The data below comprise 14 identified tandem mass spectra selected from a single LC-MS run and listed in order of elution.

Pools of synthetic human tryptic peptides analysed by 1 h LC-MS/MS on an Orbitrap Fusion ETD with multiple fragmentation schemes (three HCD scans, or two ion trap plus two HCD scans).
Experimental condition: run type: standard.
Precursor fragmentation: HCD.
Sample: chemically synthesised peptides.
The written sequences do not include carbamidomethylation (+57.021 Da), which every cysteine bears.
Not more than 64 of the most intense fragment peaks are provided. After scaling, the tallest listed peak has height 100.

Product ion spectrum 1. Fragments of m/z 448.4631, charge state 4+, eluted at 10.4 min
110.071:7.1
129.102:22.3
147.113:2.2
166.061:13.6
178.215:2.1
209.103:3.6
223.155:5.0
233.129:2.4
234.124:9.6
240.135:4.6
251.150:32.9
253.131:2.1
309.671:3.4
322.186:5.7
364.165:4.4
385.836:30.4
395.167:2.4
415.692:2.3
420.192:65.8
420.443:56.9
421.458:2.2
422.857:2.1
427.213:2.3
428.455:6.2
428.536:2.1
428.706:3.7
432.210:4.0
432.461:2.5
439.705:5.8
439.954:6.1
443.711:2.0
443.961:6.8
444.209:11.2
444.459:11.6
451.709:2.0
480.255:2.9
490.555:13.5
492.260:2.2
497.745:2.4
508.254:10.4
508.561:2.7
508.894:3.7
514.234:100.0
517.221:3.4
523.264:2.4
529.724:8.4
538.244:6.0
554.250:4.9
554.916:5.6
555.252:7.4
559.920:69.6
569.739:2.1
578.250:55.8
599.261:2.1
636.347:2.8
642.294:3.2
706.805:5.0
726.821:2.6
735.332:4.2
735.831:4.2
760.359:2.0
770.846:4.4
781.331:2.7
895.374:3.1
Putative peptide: IHAGEKPYNCEKCGK
Assignment confidence: very strong, 99%
Modifications: only the fixed ones; Order taken from the database: G4-E5, C10-E11, C13-G14
Identified fragments:
| m/z | ion |
|---|---|
| 147.11 | y1 |
| 364.17 | y3 |
| 492.26 | y4 |
| 781.33 | y6 |
| 895.37 | y7 |
| 529.72 | y8++ |
| 578.25 | y9++ |
| 385.84 | y9+++ |
| 642.29 | y10++ |
| 428.54 | y10+++ |
| 735.33 | y12++ |
| 490.56 | y12+++ |
| 770.85 | y13++ |
| 514.23 | y13+++ |
| 559.92 | y14+++ |
| 420.19 | y14++++ |
| 251.15 | b2 |
| 322.19 | b3 |
| 508.25 | b5 |
| 636.35 | b6 |
| 129.10 | y1-H2O |
| 569.74 | y9-NH3++ |
| 726.82 | y12-NH3++ |
| 309.67 | b6-H2O++ |
| 223.16 | a2 |
| 480.26 | a5 |
| 443.96 | p-H2O++++ |
| 444.21 | p-NH3++++ |
| 209.10 | HA internal |
| 395.17 | HAGE internal |
| 110.07 | H immonium |
| 420.44 | y14++++ isotope |
| 444.46 | p-NH3++++ isotope |
| 735.83 | y12++ isotope |

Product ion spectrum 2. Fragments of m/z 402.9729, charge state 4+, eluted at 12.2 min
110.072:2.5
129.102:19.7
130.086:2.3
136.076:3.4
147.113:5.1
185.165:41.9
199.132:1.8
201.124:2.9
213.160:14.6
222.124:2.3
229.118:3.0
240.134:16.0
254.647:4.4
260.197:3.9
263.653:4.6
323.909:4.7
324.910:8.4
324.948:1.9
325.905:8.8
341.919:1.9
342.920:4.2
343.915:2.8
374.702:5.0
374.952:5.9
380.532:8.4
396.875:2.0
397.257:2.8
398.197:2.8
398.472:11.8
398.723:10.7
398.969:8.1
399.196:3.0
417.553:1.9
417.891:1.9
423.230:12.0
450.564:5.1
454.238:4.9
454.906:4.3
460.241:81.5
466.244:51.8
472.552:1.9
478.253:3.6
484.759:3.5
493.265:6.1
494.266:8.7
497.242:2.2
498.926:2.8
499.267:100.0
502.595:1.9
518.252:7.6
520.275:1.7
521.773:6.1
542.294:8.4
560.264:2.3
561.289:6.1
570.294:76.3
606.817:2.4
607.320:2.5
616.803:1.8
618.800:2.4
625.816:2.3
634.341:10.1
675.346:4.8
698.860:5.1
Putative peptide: LVEKPSRGSEEHLK
Assignment confidence: very strong, 99%
Modifications: none; Order taken from the database: R7-E10
Identified fragments:
| m/z | ion |
|---|---|
| 147.11 | y1 |
| 260.20 | y2 |
| 397.26 | y3 |
| 199.13 | y3++ |
| 263.65 | y4++ |
| 478.25 | y8++ |
| 521.77 | y9++ |
| 570.29 | y10++ |
| 380.53 | y10+++ |
| 634.34 | y11++ |
| 423.23 | y11+++ |
| 698.86 | y12++ |
| 466.24 | y12+++ |
| 499.27 | y13+++ |
| 374.70 | y13++++ |
| 213.16 | b2 |
| 542.29 | b10++ |
| 606.82 | b11++ |
| 675.35 | b12++ |
| 450.56 | b12+++ |
| 129.10 | y1-H2O |
| 130.09 | y1-NH3 |
| 254.65 | y4-H2O++ |
| 561.29 | y10-H2O++ |
| 185.17 | a2 |
| 398.47 | p-H2O++++ |
| 201.12 | VE-CO internal |
| 229.12 | VE internal |
| 110.07 | H immonium |
| 374.95 | y13++++ isotope |
| 398.72 | p-H2O++++ isotope |
| 607.32 | b11++ isotope |

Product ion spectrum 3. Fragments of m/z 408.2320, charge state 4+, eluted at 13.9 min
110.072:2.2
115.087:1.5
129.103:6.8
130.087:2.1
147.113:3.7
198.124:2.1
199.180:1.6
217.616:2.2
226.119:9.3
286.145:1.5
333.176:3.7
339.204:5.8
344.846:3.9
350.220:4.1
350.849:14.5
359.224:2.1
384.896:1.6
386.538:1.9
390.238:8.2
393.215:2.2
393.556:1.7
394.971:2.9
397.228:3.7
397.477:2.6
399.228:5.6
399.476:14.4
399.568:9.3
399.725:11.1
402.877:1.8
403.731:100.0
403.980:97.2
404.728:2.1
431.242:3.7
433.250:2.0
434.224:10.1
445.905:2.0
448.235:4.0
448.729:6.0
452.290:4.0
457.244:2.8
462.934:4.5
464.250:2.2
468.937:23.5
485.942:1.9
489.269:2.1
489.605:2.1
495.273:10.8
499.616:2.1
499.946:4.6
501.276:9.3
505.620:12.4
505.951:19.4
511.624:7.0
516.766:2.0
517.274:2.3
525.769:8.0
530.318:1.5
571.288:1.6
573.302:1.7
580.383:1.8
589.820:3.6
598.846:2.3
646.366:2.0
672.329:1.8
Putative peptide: PQLIKHQITHTGEK
Assignment confidence: very strong, 99%
Modifications: none; Order taken from the database: G12-E13
Identified fragments:
| m/z | ion |
|---|---|
| 147.11 | y1 |
| 333.18 | y3 |
| 434.22 | y4 |
| 217.62 | y4++ |
| 571.29 | y5 |
| 286.15 | y5++ |
| 672.33 | y6 |
| 393.22 | y7++ |
| 457.24 | y8++ |
| 525.77 | y9++ |
| 350.85 | y9+++ |
| 589.82 | y10++ |
| 646.37 | y11++ |
| 431.24 | y11+++ |
| 468.94 | y12+++ |
| 511.62 | y13+++ |
| 226.12 | b2 |
| 339.20 | b3 |
| 452.29 | b4 |
| 580.38 | b5 |
| 359.22 | b6++ |
| 530.32 | b9++ |
| 598.85 | b10++ |
| 399.57 | b10+++ |
| 433.25 | b11+++ |
| 495.27 | b13+++ |
| 129.10 | y1-H2O |
| 130.09 | y1-NH3 |
| 448.24 | y8-H2O++ |
| 448.73 | y8-NH3++ |
| 516.77 | y9-H2O++ |
| 350.22 | b6-H2O++ |
| 198.12 | a2 |
| 403.73 | p-H2O++++ |
| 403.98 | p-NH3++++ |
| 110.07 | H immonium |

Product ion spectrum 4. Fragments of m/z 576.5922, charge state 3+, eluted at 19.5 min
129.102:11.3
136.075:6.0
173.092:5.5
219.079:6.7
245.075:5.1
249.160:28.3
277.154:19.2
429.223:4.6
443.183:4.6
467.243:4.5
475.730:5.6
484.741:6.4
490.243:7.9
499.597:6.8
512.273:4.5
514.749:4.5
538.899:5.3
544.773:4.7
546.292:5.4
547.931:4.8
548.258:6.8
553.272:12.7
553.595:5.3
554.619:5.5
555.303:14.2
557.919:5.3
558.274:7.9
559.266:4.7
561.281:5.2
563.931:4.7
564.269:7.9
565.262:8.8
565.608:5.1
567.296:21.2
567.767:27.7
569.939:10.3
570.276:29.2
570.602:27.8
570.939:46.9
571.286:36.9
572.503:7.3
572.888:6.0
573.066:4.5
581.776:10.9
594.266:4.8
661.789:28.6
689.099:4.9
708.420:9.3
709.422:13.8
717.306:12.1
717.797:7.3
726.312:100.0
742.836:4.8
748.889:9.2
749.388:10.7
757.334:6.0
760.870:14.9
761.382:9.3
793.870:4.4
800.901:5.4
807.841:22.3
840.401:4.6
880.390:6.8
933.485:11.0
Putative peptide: LYECGECGKAFTHR
Assignment confidence: strong, 90%
Modifications: only the fixed ones; Order taken from the database: G5-R14
Identified fragments:
| m/z | ion |
|---|---|
| 581.78 | y10++ |
| 661.79 | y11++ |
| 726.31 | y12++ |
| 807.84 | y13++ |
| 538.90 | y13+++ |
| 277.15 | b2 |
| 717.31 | y12-H2O++ |
| 717.80 | y12-NH3++ |
| 249.16 | a2 |
| 136.08 | Y immonium |

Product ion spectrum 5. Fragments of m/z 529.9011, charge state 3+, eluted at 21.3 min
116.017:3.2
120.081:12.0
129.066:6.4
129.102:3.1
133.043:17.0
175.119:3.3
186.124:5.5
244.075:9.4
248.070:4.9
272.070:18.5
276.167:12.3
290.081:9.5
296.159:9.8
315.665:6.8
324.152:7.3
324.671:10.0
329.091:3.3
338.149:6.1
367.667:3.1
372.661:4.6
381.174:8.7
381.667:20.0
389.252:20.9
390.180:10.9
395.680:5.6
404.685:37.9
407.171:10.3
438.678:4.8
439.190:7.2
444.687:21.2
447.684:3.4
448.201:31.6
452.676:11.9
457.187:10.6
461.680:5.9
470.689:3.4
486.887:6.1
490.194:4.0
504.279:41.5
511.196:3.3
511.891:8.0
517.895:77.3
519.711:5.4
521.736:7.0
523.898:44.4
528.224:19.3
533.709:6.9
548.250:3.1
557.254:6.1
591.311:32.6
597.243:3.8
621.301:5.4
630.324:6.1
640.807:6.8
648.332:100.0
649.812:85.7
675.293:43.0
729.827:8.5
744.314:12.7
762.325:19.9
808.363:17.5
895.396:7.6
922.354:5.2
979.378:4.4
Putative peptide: ECGKAFSCGSDLTR
Assignment confidence: very strong, 99%
Modifications: only the fixed ones; Order taken from the database: none
Identified fragments:
| m/z | ion |
|---|---|
| 175.12 | y1 |
| 276.17 | y2 |
| 389.25 | y3 |
| 504.28 | y4 |
| 591.31 | y5 |
| 296.16 | y5++ |
| 648.33 | y6 |
| 324.67 | y6++ |
| 808.36 | y7 |
| 404.69 | y7++ |
| 895.40 | y8 |
| 448.20 | y8++ |
| 521.74 | y9++ |
| 557.25 | y10++ |
| 621.30 | y11++ |
| 649.81 | y12++ |
| 729.83 | y13++ |
| 486.89 | y13+++ |
| 290.08 | b2 |
| 470.69 | b8++ |
| 186.12 | y3-H2O++ |
| 630.32 | y6-H2O |
| 315.67 | y6-H2O++ |
| 395.68 | y7-H2O++ |
| 548.25 | y10-H2O++ |
| 640.81 | y12-H2O++ |
| 272.07 | b2-H2O |
| 329.09 | b3-H2O |
| 457.19 | b4-H2O |
| 528.22 | b5-H2O |
| 675.29 | b6-H2O |
| 338.15 | b6-H2O++ |
| 762.33 | b7-H2O |
| 381.67 | b7-H2O++ |
| 922.35 | b8-H2O |
| 461.68 | b8-H2O++ |
| 979.38 | b9-H2O |
| 490.19 | b9-H2O++ |
| 533.71 | b10-H2O++ |
| 523.90 | p-H2O+++ |
| 248.07 | SC internal |
| 120.08 | F immonium |
| 133.04 | C(cam) immonium |

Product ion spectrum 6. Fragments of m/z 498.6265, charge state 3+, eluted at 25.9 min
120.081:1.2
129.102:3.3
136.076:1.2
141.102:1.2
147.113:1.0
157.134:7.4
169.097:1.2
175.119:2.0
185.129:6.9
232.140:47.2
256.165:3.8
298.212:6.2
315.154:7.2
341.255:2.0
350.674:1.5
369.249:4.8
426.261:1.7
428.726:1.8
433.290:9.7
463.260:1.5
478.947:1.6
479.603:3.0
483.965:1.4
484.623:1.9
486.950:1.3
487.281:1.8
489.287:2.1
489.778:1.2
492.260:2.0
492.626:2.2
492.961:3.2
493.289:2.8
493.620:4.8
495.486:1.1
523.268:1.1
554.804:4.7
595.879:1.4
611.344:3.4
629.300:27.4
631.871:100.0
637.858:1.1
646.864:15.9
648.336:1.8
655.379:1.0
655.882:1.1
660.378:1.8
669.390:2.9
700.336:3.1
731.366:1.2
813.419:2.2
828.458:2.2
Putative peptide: ALAILRARPGGADGR
Assignment confidence: very strong, 99%
Modifications: none; Order taken from the database: A1-L2, L5-R6, A7-R8, P9-D13
Identified fragments:
| m/z | ion |
|---|---|
| 175.12 | y1 |
| 232.14 | y2 |
| 629.30 | y7 |
| 315.15 | y7++ |
| 428.73 | y9++ |
| 655.38 | y13++ |
| 185.13 | b2 |
| 256.17 | b3 |
| 369.25 | b4 |
| 433.29 | b8++ |
| 631.87 | b13++ |
| 660.38 | b14++ |
| 554.80 | y11-NH3++ |
| 611.34 | y12-NH3++ |
| 646.86 | y13-NH3++ |
| 157.13 | a2 |
| 341.26 | a4 |
| 492.63 | p-H2O+++ |
| 298.21 | LAI internal |
| 492.96 | p-H2O+++ isotope |
| 655.88 | y13++ isotope |

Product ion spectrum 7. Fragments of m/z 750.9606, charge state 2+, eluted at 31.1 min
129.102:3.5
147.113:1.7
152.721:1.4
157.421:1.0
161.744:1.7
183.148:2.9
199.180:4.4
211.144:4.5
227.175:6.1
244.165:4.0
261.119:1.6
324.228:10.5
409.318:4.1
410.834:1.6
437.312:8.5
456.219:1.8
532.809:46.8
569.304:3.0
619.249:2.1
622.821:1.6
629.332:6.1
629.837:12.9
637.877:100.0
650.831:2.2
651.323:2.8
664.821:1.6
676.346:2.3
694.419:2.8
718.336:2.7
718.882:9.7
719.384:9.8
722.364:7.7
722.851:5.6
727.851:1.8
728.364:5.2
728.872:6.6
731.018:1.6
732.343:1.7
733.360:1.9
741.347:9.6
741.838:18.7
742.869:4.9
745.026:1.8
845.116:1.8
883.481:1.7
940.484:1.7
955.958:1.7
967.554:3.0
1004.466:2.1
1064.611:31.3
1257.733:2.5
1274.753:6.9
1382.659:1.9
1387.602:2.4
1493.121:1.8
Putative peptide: LLPLPPQSSKPVPK
Assignment confidence: very strong, 99%
Modifications: none; Order taken from the database: P6-V12
Identified fragments:
| m/z | ion |
|---|---|
| 147.11 | y1 |
| 244.17 | y2 |
| 967.55 | y9 |
| 1064.61 | y10 |
| 532.81 | y10++ |
| 1274.75 | y12 |
| 637.88 | y12++ |
| 694.42 | y13++ |
| 227.18 | b2 |
| 324.23 | b3 |
| 437.31 | b4 |
| 129.10 | y1-H2O |
| 199.18 | a2 |
| 409.32 | a4 |
| 183.15 | LP-CO internal |
| 211.14 | LP internal |

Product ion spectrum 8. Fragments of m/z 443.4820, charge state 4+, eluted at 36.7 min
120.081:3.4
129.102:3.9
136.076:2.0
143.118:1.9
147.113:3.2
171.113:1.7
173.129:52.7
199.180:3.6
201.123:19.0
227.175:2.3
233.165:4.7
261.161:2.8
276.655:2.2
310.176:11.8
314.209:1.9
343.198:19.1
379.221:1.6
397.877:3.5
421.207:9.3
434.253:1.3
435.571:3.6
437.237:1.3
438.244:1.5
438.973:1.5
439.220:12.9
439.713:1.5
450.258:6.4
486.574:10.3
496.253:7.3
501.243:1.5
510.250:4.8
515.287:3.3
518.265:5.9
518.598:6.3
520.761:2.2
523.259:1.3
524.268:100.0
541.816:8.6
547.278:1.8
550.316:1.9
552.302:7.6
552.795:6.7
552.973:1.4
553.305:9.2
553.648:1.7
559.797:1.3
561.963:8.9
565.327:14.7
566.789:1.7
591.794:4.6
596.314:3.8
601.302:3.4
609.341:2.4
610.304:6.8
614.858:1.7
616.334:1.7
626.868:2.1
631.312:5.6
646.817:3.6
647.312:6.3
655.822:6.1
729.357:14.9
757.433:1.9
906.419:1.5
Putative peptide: SLIFQHKDSYIEYK
Assignment confidence: very strong, 99%
Modifications: none; Order taken from the database: K7-Y10
Identified fragments:
| m/z | ion |
|---|---|
| 147.11 | y1 |
| 310.18 | y2 |
| 439.22 | y3 |
| 552.30 | y4 |
| 276.66 | y4++ |
| 523.26 | y8++ |
| 591.79 | y9++ |
| 655.82 | y10++ |
| 729.36 | y11++ |
| 486.57 | y11+++ |
| 524.27 | y12+++ |
| 561.96 | y13+++ |
| 201.12 | b2 |
| 314.21 | b3 |
| 610.30 | b10++ |
| 129.10 | y1-H2O |
| 421.21 | y3-H2O |
| 646.82 | y10-H2O++ |
| 647.31 | y10-NH3++ |
| 601.30 | b10-H2O++ |
| 173.13 | a2 |
| 199.18 | LI-CO internal |
| 227.18 | LI internal |
| 233.17 | IF-CO internal |
| 261.16 | IF internal |
| 120.08 | F immonium |
| 136.08 | Y immonium |

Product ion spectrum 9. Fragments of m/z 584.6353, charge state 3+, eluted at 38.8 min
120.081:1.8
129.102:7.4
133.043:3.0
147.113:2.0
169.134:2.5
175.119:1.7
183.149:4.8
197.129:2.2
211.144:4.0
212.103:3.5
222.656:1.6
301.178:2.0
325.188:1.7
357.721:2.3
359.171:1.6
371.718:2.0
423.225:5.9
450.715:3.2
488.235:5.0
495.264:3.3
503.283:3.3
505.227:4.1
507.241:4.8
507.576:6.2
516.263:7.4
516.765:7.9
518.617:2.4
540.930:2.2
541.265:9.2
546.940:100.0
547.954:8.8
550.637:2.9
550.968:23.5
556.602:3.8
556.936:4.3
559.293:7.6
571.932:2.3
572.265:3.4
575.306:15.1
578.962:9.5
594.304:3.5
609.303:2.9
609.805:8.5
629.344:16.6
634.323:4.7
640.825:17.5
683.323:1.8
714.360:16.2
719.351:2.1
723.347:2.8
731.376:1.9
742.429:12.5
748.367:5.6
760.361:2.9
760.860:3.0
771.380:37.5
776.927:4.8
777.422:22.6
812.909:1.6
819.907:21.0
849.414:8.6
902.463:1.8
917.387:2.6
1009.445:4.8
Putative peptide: LPNFYQMSTPEIRR
Assignment confidence: very strong, 99%
Modifications: none; Order taken from the database: M7-E11, I12-R13
Identified fragments:
| m/z | ion |
|---|---|
| 175.12 | y1 |
| 222.66 | y3++ |
| 495.26 | y8++ |
| 559.29 | y9++ |
| 640.83 | y10++ |
| 714.36 | y11++ |
| 771.38 | y12++ |
| 819.91 | y13++ |
| 546.94 | y13+++ |
| 211.14 | b2 |
| 325.19 | b3 |
| 183.15 | a2 |
| 578.96 | p-NH3+++ |
| 359.17 | PNF internal |
| 120.08 | F immonium |

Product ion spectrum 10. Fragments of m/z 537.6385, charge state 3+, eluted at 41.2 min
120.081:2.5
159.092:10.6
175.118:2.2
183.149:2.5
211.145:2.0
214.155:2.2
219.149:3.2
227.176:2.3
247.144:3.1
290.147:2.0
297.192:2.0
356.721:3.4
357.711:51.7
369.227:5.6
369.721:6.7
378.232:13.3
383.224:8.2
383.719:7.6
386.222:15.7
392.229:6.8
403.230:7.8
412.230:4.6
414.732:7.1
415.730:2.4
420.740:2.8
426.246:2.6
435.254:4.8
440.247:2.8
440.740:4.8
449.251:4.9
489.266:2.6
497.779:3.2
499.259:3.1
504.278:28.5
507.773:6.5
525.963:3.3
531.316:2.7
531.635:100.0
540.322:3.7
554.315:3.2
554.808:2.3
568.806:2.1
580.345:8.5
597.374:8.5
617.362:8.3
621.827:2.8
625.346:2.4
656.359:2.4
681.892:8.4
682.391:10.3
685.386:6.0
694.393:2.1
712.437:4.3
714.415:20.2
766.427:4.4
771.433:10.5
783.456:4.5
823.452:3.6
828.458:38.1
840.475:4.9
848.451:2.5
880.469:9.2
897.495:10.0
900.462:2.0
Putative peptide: QLKNIWGGPITLDR
Assignment confidence: very strong, 99%
Modifications: none; Order taken from the database: Q1-L2, K3-I5
Identified fragments:
| m/z | ion |
|---|---|
| 175.12 | y1 |
| 290.15 | y2 |
| 403.23 | y3 |
| 504.28 | y4 |
| 617.36 | y5 |
| 714.42 | y6 |
| 357.71 | y6++ |
| 771.43 | y7 |
| 386.22 | y7++ |
| 828.46 | y8 |
| 414.73 | y8++ |
| 507.77 | y9++ |
| 685.39 | y12++ |
| 597.37 | b5 |
| 783.46 | b6 |
| 392.23 | b6++ |
| 840.48 | b7 |
| 420.74 | b7++ |
| 897.50 | b8 |
| 449.25 | b8++ |
| 497.78 | b9++ |
| 554.32 | b10++ |
| 499.26 | y9-NH3++ |
| 580.35 | b5-NH3 |
| 766.43 | b6-NH3 |
| 383.22 | b6-H2O++ |
| 383.72 | b6-NH3++ |
| 823.45 | b7-NH3 |
| 412.23 | b7-NH3++ |
| 880.47 | b8-NH3 |
| 440.25 | b8-H2O++ |
| 440.74 | b8-NH3++ |
| 489.27 | b9-NH3++ |
| 214.16 | a2 |
| 531.64 | p-H2O+++ |
| 183.15 | PI-CO internal |
| 211.15 | PI internal |
| 159.09 | W immonium |

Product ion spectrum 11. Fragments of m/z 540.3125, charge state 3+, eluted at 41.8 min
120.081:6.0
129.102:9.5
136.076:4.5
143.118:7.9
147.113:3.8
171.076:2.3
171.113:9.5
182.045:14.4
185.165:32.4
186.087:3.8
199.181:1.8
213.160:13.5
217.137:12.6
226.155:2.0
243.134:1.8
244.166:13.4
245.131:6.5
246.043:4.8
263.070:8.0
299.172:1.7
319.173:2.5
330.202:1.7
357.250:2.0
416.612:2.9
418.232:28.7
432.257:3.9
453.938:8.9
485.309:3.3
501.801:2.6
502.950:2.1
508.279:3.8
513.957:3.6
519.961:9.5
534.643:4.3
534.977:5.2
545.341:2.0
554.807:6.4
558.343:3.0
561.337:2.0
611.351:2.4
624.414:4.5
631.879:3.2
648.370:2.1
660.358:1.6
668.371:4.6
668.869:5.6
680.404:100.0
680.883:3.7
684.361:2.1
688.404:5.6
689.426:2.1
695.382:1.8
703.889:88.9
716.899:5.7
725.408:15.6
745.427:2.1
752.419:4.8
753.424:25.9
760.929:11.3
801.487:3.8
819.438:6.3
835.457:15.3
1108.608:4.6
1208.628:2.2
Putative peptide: LVANLPKDYMITLK
Assignment confidence: strong, 90%
Modifications: none; Order taken from the database: P6-L13
Identified fragments:
| m/z | ion |
|---|---|
| 147.11 | y1 |
| 1108.61 | y9 |
| 554.81 | y9++ |
| 611.35 | y10++ |
| 668.37 | y11++ |
| 703.89 | y12++ |
| 753.42 | y13++ |
| 213.16 | b2 |
| 129.10 | y1-H2O |
| 695.38 | y12-NH3++ |
| 185.17 | a2 |
| 534.64 | p-NH3+++ |
| 299.17 | ANL internal |
| 136.08 | Y immonium |
| 534.98 | p-NH3+++ isotope |
| 668.87 | y11++ isotope |

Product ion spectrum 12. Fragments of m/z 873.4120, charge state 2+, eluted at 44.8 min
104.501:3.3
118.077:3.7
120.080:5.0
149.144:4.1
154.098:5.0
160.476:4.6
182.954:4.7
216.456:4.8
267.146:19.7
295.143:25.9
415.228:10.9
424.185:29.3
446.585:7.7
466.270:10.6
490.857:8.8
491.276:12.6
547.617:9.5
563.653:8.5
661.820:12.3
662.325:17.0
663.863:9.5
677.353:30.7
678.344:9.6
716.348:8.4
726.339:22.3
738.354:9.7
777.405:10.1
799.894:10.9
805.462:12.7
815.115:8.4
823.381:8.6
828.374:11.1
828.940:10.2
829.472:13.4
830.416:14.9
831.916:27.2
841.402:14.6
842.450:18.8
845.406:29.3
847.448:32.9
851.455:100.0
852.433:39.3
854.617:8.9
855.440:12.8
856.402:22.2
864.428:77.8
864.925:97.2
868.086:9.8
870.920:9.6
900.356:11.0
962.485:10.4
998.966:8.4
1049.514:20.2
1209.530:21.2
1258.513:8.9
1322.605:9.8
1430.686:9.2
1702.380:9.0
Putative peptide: FFELCSDAVWGMRK
Assignment confidence: very strong, 99%
Modifications: only the fixed ones; Order taken from the database: L4-C5, A8-V9, G11-K14
Identified fragments:
| m/z | ion |
|---|---|
| 491.28 | y4 |
| 677.35 | y5 |
| 847.45 | y7 |
| 962.49 | y8 |
| 1049.51 | y9 |
| 661.82 | y11++ |
| 726.34 | y12++ |
| 295.14 | b2 |
| 424.19 | b3 |
| 267.15 | a2 |
| 120.08 | F immonium |
| 662.33 | y11++ isotope |

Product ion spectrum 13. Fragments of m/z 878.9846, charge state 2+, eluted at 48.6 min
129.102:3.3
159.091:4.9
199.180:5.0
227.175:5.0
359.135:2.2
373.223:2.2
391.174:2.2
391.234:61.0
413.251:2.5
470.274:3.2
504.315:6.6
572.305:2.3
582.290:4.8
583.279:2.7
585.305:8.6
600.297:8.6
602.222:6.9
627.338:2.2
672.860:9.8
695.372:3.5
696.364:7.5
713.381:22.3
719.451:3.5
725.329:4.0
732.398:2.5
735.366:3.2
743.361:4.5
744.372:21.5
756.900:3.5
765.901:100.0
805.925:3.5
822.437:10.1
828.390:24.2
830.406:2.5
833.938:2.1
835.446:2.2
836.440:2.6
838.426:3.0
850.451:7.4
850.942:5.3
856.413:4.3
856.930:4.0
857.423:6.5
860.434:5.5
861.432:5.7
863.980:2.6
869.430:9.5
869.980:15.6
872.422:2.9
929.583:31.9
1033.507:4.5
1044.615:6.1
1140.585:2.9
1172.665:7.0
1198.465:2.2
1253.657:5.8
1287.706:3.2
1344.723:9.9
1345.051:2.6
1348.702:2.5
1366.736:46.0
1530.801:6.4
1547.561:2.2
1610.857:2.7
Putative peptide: LIWGDQDPLSKIPFK
Assignment confidence: very strong, 99%
Modifications: none; Order taken from the database: P8-L9, S10-K11
Identified fragments:
| m/z | ion |
|---|---|
| 391.23 | y3 |
| 504.32 | y4 |
| 719.45 | y6 |
| 929.58 | y8 |
| 1044.62 | y9 |
| 1172.67 | y10 |
| 1287.71 | y11 |
| 1344.72 | y12 |
| 672.86 | y12++ |
| 1530.80 | y13 |
| 765.90 | y13++ |
| 822.44 | y14++ |
| 227.18 | b2 |
| 413.25 | b3 |
| 470.27 | b4 |
| 585.31 | b5 |
| 828.39 | b7 |
| 1253.66 | b11 |
| 627.34 | b11++ |
| 1366.74 | b12 |
| 732.40 | b13++ |
| 1610.86 | b14 |
| 805.93 | b14++ |
| 129.10 | y1-H2O |
| 373.22 | y3-H2O |
| 756.90 | y13-H2O++ |
| 1348.70 | b12-H2O |
| 199.18 | a2 |
| 869.98 | p-H2O++ |
| 359.14 | WGD internal |
| 159.09 | W immonium |

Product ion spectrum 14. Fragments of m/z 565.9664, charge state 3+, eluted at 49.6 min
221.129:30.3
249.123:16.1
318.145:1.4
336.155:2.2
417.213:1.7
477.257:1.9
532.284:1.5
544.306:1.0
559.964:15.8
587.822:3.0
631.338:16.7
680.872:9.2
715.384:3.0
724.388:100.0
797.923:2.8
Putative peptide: TFSVSSALAMLQERR
Assignment confidence: strong, 90%
Modifications: none; Order taken from the database: A7-R15
Identified fragments:
| m/z | ion |
|---|---|
| 544.31 | y9++ |
| 587.82 | y10++ |
| 631.34 | y11++ |
| 680.87 | y12++ |
| 724.39 | y13++ |
| 797.92 | y14++ |
| 532.28 | y14+++ |
| 249.12 | b2 |
| 336.16 | b3 |
| 715.38 | y13-H2O++ |
| 318.15 | b3-H2O |
| 417.21 | b4-H2O |
| 221.13 | a2 |
| 559.96 | p-H2O+++ |